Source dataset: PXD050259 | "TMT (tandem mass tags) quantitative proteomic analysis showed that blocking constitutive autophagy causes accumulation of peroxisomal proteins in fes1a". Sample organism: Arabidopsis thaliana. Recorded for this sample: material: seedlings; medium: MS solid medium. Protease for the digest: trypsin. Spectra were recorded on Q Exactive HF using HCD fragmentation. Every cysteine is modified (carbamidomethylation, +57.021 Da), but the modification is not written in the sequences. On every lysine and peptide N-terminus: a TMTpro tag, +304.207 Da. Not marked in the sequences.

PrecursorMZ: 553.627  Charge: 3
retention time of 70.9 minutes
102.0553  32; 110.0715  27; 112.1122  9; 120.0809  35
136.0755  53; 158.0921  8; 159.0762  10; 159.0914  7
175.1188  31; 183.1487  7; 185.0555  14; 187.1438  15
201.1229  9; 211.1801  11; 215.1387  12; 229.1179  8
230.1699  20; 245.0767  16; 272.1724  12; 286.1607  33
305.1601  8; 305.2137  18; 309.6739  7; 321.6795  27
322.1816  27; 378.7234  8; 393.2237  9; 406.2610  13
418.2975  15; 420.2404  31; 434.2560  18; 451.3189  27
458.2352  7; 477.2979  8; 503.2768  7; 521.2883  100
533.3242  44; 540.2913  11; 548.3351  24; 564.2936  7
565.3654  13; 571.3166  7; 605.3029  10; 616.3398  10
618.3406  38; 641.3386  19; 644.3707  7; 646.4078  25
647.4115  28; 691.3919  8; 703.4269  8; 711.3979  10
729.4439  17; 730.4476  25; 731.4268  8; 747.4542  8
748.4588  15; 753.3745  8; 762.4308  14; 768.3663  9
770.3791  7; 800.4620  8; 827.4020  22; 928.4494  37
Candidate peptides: {"TDPITGETFAFR": "secure"}
Modified residues: only the fixed ones
Chemical formula: C69[13C]7H116N16[15N]2O23
Monoisotopic mass: 1657.8636 Da
Share of listed intensity explained: 36%
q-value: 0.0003
Observed mass: 1657.859 Da
Peak identities:
102.0553,imm E
120.0809,imm F
158.0921,y1-NH3
175.1188,y1
305.1601,y2-NH3
305.2137,whole tag
393.2237,y3
406.2610,b1
503.2768,b2-H2O
521.2883,b2
540.2913,y4
618.3406,b3
641.3386,y5
703.4269,a4
731.4268,b4
770.3791,y6
827.4020,y7
928.4494,y8